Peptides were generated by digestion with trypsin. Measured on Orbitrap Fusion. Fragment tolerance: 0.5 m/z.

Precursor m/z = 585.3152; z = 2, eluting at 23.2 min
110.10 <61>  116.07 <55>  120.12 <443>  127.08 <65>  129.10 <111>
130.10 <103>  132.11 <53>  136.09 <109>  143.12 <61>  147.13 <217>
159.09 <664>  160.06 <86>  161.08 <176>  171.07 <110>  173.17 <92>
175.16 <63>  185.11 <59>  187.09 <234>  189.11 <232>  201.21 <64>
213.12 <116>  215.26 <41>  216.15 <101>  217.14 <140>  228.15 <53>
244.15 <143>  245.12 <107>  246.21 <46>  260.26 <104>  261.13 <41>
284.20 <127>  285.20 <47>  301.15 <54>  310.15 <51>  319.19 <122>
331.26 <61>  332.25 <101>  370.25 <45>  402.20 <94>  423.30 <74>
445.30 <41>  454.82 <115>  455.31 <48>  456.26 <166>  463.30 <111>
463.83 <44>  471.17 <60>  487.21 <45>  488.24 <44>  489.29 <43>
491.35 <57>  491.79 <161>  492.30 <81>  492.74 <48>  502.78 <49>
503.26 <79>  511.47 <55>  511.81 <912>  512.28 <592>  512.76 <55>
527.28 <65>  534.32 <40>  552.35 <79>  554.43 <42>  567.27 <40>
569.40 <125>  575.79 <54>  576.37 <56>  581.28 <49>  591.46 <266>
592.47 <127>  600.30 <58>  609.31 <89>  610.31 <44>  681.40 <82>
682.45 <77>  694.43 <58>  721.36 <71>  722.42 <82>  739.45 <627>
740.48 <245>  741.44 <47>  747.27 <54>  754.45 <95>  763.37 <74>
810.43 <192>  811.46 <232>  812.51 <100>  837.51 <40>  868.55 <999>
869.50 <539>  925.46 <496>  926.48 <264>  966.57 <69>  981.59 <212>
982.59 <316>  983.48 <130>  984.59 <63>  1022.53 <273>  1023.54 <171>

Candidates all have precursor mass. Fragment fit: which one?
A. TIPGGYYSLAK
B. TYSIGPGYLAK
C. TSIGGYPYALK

Which one? C, TSIGGYPYALK. Matched b and y ions by option: 6 for A, 4 for B and 12 for C.

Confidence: very high
Fragment ions: 868.55: y_8, 869.50: y_8 13C, 591.46: y_5, 811.46: y_7, 189.11: b_2, 147.13: y_1, 981.59: y_9, 161.08: a_2, 284.20: b_3-H2O, 592.47: y_5 13C, 129.10: y_1-H2O, 171.07: b_2-H2O, 136.09: Y immonium, 260.26: y_2, 812.51: y_7 13C, 754.45: y_6, 491.35: y_9++, 576.37: precursor-H2O++